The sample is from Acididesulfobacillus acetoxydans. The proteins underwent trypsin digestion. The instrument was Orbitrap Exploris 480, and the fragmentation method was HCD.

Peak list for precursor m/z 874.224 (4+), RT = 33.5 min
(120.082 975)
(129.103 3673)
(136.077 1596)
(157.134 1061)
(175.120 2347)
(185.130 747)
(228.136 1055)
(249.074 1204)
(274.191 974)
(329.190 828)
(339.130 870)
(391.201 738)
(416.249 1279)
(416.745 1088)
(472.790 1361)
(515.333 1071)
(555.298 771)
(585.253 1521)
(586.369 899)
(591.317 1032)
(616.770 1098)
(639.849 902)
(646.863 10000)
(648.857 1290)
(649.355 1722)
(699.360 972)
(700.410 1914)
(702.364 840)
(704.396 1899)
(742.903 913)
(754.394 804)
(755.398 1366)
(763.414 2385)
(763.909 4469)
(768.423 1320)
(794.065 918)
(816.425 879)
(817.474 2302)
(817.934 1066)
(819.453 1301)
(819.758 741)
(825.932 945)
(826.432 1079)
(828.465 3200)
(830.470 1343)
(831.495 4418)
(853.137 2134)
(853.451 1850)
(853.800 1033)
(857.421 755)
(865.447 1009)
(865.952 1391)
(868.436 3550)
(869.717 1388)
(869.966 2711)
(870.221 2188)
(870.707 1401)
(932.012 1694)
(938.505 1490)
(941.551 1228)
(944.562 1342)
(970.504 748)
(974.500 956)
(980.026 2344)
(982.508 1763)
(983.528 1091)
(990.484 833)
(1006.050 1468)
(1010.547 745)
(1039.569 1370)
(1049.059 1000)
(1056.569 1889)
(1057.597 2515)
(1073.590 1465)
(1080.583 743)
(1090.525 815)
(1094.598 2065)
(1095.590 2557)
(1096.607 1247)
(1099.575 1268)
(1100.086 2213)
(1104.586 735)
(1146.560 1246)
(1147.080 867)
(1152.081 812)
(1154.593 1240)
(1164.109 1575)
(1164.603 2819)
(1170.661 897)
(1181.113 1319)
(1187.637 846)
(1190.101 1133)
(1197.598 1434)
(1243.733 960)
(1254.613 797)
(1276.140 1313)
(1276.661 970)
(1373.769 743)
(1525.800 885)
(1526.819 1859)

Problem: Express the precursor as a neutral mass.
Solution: A neutral mass of 3492.867 Da follows from (m/z − 1.00728) × 4.

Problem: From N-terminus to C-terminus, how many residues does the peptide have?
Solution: Its length is 32 residues.

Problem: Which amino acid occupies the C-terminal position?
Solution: R = arginine.

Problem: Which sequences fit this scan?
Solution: LAPDRGSGLATKETSFLVDYEGLELPNKGFIR
Estimated confidence: near certain

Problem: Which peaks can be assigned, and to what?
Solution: 175.120: y1, 831.495: y7, 416.249: y7++, 944.562: y8, 472.790: y8++, 1073.590: y9, 1243.733: y11, 768.423: y13++, 825.932: y14++, 932.012: y16++, 1049.059: y18++, 1099.575: y19++, 1164.109: y20++, 185.130: b2, 754.394: b8, 938.505: b10, 1039.569: b11, 648.857: b13++, 699.360: b14++, 742.903: b15++, 816.425: b16++, 980.026: b19++, 1154.593: b22++, 1056.569: y9-NH3, 639.849: b13-H2O++, 157.134: a2, 869.717: prec-H2O++++, 869.966: prec-NH3++++, 120.082: immonium F, 136.077: immonium Y, 649.355: b13++ isotope, 826.432: y14++ isotope, 870.221: prec-NH3++++ isotope, 1100.086: y19++ isotope, 1164.603: y20++ isotope
Further peaks fit a co-eluting peptide: NYLKDAYLLPDGSLDIQNAQIVR, 3+, precursor 873.81. Ions: 274.191: y2, 391.201: b3, 515.333: y4, 586.369: y5, 1094.598: b9, 1525.800: y14